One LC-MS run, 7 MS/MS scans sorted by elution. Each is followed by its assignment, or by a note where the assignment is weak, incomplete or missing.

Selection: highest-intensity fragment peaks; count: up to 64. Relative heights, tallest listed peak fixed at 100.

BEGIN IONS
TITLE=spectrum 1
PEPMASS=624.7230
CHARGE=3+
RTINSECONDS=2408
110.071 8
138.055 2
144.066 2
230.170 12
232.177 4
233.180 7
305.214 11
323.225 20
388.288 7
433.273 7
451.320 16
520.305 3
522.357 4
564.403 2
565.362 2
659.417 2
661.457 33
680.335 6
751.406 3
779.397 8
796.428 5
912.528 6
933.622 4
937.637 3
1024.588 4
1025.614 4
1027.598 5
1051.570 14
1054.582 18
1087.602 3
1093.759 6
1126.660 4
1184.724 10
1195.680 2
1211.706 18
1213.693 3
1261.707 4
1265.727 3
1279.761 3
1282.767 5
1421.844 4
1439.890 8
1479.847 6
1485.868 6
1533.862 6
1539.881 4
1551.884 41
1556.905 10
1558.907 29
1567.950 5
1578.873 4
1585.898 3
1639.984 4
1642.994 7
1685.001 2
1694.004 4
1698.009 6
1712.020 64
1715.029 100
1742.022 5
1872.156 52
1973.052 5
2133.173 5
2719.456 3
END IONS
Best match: [TMTpro]-QSC[Carbamidomethyl]VK[TMTpro]PLK[TMTpro] - secure
Matched peaks:
mz,ion
451.32,y1 +K[TMTpro]
564.40,y2 +L
661.46,y3 +P
1093.76,y4 +K[TMTpro]
1439.89,y7 +SC[Carbamidomethyl]V
433.27,b1 +[TMTpro]-Q
520.31,b2 +S
680.34,b3 +C[Carbamidomethyl]
779.40,b4 +V
1211.71,b5 +K[TMTpro]
1421.84,b7 +PL
751.41,a4
1872.16,p
305.21,tag ion

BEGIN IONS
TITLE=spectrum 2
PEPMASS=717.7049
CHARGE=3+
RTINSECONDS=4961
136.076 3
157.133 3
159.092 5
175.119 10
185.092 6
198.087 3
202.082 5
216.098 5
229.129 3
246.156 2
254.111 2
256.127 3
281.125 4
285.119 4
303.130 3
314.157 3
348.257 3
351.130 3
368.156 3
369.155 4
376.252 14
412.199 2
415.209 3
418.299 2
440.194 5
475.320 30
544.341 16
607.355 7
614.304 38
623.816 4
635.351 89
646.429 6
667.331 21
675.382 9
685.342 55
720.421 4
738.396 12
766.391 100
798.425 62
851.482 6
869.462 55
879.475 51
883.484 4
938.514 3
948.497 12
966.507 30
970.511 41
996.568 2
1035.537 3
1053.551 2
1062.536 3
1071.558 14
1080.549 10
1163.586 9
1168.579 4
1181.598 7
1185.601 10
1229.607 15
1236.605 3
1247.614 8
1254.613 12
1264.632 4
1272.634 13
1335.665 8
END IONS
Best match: [TMTpro]-AVC[Carbamidomethyl]MLSNTTAIAE[Dehydrated]AWAR - probable
Matched peaks:
mz,ion
175.12,y1 +R
246.16,y2 +A
614.30,y5 +E[Dehydrated]AW
685.34,y6 +A
798.43,y7 +I
869.46,y8 +A
970.51,y9 +T
1071.56,y10 +T
1185.60,y11 +N
1272.63,y12 +S
376.25,b1 +[TMTpro]-A
475.32,b2 +V
635.35,b3 +C[Carbamidomethyl]
766.39,b4 +M
879.48,b5 +L
966.51,b6 +S
1080.55,b7 +N
1181.60,b8 +T
229.13,y2-NH3
415.21,y3-NH3
667.33,y6-H2O
1053.55,y10-H2O
1168.58,y11-NH3
1254.61,y12-H2O
948.50,b6-H2O
1062.54,b7-H2O
1163.59,b8-H2O
1264.63,b9-H2O
1335.67,b10-H2O
348.26,a1
607.36,a3
738.40,a4
851.48,a5
938.51,a6
198.09,internal-NT-H2O
202.08,internal-SN
216.10,internal-NT
285.12,internal-SNT-H2O
303.13,internal-SNT
369.16,internal-E[Dehydrated]AW
440.19,internal-AE[Dehydrated]AW
159.09,imm W

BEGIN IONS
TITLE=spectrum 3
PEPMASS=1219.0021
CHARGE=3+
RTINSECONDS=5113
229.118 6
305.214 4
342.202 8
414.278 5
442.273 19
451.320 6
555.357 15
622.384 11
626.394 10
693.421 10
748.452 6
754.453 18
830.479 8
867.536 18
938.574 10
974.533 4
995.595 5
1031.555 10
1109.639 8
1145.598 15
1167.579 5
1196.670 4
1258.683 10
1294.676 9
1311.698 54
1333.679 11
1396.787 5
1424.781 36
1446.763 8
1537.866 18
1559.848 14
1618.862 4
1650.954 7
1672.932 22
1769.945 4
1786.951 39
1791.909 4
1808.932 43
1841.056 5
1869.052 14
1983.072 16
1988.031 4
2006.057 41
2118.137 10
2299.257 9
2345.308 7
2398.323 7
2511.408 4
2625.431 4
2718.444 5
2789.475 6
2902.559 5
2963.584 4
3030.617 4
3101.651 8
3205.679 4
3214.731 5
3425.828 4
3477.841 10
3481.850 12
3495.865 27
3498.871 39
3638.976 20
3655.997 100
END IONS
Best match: [TMTpro]-HIAQLAGNSDLILPVPAFNVINGGSHAGNK[TMTpro] plus a sodium ion in place of a proton (+21.982 Da), site not determined - probable
Matched peaks:
mz,ion
451.32,y1 +K[TMTpro]
622.38,y3 +GN
693.42,y4 +A
830.48,y5 +H
974.53,y7 +GS
1031.56,y8 +G
1145.60,y9 +N
1258.68,y10 +I
1618.86,y13 +FNV
1786.95,y15 +PA
1983.07,y17 +PV
442.27,b1 +[TMTpro]-H
555.36,b2 +I
626.39,b3 +A
754.45,b4 +Q
867.54,b5 +L
938.57,b6 +A
995.60,b7 +G
1109.64,b8 +N
1196.67,b9 +S
1333.68,b10 +D[Cation:Na]
1446.76,b11 +L
1559.85,b12 +I
1672.93,b13 +L
1869.05,b15 +PV
414.28,a1
1841.06,a15
305.21,tag ion

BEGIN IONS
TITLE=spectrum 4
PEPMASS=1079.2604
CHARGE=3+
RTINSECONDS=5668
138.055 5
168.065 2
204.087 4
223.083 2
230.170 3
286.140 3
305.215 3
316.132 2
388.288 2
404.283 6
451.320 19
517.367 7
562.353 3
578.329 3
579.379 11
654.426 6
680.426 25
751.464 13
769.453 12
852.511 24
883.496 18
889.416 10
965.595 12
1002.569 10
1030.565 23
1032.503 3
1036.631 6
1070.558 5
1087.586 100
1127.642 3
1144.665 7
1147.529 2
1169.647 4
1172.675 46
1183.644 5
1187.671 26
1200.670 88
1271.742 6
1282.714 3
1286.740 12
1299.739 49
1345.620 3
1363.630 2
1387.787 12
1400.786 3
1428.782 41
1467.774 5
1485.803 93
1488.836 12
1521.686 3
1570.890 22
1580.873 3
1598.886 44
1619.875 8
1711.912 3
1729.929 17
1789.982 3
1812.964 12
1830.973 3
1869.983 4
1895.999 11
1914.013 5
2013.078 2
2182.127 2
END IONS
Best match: [TMTpro]-VIHDNFGIVEGLMTTVHTITATQK[TMTpro] at M+2 - probable
Matched peaks:
mz,ion
451.32,y1 +K[TMTpro]
579.38,y2 +Q
680.43,y3 +T
751.46,y4 +A
852.51,y5 +T
965.60,y6 +I
404.28,b1 +[TMTpro]-V
517.37,b2 +I
654.43,b3 +H
769.45,b4 +D
883.50,b5 +N
1030.57,b6 +F
1087.59,b7 +G
1200.67,b8 +I
1299.74,b9 +V
1428.78,b10 +E
1485.80,b11 +G
1598.89,b12 +L
1729.93,b13 +M
1830.97,b14 +T
562.35,y2-NH3
1070.56,b7-NH3
1183.64,b8-NH3
1282.71,b9-NH3
1580.87,b12-H2O
1711.91,b13-H2O
1812.96,b14-H2O
1914.01,b15-H2O
2013.08,b16-H2O
1002.57,a6
1172.68,a8
1271.74,a9
1400.79,a10
1570.89,a12
286.14,internal-VEG
305.22,tag ion

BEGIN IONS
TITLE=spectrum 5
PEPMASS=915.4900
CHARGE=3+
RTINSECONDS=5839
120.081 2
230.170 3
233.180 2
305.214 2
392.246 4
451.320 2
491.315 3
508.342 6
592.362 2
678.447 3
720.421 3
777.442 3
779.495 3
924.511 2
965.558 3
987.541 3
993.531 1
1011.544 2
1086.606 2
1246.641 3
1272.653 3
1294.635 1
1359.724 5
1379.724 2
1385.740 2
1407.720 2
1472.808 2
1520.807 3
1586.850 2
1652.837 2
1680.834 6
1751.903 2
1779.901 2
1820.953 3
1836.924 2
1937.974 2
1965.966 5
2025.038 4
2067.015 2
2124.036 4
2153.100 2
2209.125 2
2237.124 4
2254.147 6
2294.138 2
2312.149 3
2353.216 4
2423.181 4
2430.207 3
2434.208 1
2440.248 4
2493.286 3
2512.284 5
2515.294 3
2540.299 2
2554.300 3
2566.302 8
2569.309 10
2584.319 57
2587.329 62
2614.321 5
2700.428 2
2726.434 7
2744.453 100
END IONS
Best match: unidentified

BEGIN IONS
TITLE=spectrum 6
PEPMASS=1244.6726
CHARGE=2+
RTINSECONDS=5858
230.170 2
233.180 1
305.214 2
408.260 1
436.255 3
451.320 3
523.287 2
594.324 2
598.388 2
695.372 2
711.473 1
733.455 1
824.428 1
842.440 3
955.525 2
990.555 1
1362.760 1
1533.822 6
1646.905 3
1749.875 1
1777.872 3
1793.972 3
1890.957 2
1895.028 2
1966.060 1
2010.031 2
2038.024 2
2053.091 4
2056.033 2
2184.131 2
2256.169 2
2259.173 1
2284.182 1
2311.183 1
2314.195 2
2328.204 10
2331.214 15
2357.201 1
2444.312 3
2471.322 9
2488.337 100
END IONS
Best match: [TMTpro]-MSATFIGNSTAIQELFK[TMTpro] with a sodium ion in place of a proton (+21.982 Da) (unlocalised) - probable
Matched peaks:
mz,ion
451.32,y1 +K[TMTpro]
598.39,y2 +F
711.47,y3 +L
990.56,y5 +QE[Cation:Na]
1362.76,y9
1533.82,y11 +GN
1646.91,y12 +I
1793.97,y13 +F
1895.03,y14 +T
1966.06,y15 +A
2053.09,y16 +S
436.26,b1 +[TMTpro]-M
523.29,b2 +S
594.32,b3 +A
695.37,b4 +T
842.44,b5 +F
955.53,b6 +I
1777.87,b14
1890.96,b15 +L
2038.02,b16 +F
824.43,b5-H2O
408.26,a1
1749.88,a14
2010.03,a16
2488.34,p
305.21,tag ion

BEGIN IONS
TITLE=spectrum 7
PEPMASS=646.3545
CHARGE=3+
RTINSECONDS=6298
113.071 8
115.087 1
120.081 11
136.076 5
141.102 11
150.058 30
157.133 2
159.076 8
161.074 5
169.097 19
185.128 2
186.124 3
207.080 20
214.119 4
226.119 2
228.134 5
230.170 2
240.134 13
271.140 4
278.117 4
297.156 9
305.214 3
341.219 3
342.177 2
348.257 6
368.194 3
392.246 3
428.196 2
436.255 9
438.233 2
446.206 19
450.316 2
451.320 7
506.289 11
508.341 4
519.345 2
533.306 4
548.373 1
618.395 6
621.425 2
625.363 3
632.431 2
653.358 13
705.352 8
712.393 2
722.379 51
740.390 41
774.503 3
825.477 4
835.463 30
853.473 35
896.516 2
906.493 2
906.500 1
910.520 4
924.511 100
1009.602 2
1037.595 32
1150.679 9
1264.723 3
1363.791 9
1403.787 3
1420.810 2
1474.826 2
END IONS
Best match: [TMTpro]-SNFSLAILNVGAPAAGM - secure
Matched peaks:
mz,ion
150.06,y1 +M
207.08,y2 +G
278.12,y3 +A
446.21,y5 +PA
392.25,b1 +[TMTpro]-S
506.29,b2 +N
653.36,b3 +F
740.39,b4 +S
853.47,b5 +L
924.51,b6 +A
1037.60,b7 +I
1150.68,b8 +L
1264.72,b9 +N
1363.79,b10 +V
1420.81,b11 +G
722.38,b4-H2O
835.46,b5-H2O
906.50,b6-H2O
1403.79,b11-NH3
1474.83,b12-NH3
625.36,a3
712.39,a4
825.48,a5
896.52,a6
1009.60,a7
141.10,internal-AP-CO
157.13,internal-LA-CO
169.10,internal-AP
185.13,internal-LA
186.12,internal-NV-CO
214.12,internal-NV
226.12,internal-GAP
228.13,internal-LN
240.13,internal-APA
271.14,internal-NVG
297.16,internal-GAPA
341.22,internal-ILN
342.18,internal-NVGA
120.08,imm F
305.21,tag ion

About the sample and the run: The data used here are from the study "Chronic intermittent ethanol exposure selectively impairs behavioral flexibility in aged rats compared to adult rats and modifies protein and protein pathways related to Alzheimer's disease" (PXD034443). The material is from Rattus norvegicus. Sample details: material: hippocampus; time: aged (70 weeks old at start); tmt mix: ethanol gavage and water gavage rats; fraction: 5. Proteolysis: trypsin. Analysis was carried out on Q Exactive HF.